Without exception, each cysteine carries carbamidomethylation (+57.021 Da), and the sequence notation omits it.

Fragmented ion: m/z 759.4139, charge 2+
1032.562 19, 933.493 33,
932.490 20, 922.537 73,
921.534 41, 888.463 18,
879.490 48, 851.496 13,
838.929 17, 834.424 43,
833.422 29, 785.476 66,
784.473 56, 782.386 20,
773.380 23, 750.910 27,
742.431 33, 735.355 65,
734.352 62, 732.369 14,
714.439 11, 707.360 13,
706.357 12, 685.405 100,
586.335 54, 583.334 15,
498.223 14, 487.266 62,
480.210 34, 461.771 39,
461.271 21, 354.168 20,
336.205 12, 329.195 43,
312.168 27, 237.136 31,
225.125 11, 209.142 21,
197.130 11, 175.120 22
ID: (pyro)-QLESGVHVVVGTPGR, probability 99%
Modifications: cyclisation to pyroglutamate on the N-terminus
Error: +8.9 ppm
Matched intensity: 54%
Backbone bonds with an ion: 10 of 14
Protein match: Eukaryotic initiation factor 4A (692781, Q1HPW2)
Taxon: Bombyx mori
Order taken from the database: Q1-L2, S4-G5, G11-T12, P13-G14
Peak assignments:
* 175.120 = y1
* 197.130 = a2
* 209.142 = internal VH-CO
* 225.125 = b2
* 237.136 = internal VH
* 312.168 = y3-NH3
* 329.195 = y3
* 336.205 = internal VHV
* 354.168 = b3
* 461.271 = y9^2
* 480.210 = b5-H2O
* 487.266 = y5
* 498.223 = b5
* 586.335 = y6
* 685.405 = y7
* 706.357 = a7
* 734.352 = b7
* 784.473 = y8
* 833.422 = b8
* 921.534 = y9
* 932.490 = b9

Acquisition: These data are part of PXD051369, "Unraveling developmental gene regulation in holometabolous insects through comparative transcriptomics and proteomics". Origin (species): Bombyx mori. Enzyme: trypsin. These are HCD spectra acquired on Orbitrap Exploris 480.